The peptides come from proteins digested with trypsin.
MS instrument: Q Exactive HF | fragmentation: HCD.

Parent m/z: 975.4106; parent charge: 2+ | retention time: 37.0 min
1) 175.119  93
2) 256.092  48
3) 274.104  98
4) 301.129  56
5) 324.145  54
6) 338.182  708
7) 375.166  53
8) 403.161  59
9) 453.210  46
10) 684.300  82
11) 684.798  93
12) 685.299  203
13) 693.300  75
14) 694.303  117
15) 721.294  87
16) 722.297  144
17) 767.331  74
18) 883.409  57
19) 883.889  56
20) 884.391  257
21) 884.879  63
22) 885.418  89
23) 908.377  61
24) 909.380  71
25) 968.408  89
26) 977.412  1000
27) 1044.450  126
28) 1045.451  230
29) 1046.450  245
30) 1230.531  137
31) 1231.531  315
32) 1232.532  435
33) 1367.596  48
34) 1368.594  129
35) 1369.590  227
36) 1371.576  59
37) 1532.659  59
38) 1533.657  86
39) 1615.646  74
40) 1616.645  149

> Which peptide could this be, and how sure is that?
ADSFYHWC(+57.02)SLTEDYR
Certainty: very strong, 99%
Alternative assignments: nothing close

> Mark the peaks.
y1 = 175.12, b3-H2O = 256.09, b3 = 274.10, y2 = 338.18, b4-H2O = 403.16, y3 = 453.21, a6 = 693.30, b6 = 721.29, y7 = 883.41